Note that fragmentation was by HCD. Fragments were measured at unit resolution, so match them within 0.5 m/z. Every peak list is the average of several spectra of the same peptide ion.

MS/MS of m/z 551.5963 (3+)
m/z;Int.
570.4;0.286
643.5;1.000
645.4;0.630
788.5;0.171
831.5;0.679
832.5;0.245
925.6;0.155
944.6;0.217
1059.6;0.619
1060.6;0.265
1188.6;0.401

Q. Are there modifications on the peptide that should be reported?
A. Modifications to report: none.

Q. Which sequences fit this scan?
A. YGFPEDIWFHVDK
P(correct): 0.99

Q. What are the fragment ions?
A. 643.5 [y10 2+], 645.4 [y5], 831.5 [y6], 832.5 [y6 isotope], 944.6 [y7], 1059.6 [y8], 1060.6 [y8 isotope], 1188.6 [y9]

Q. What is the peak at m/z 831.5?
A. m/z 831.5 corresponds to y6, i.e. the last 6 residues (WFHVDK), charge 1+.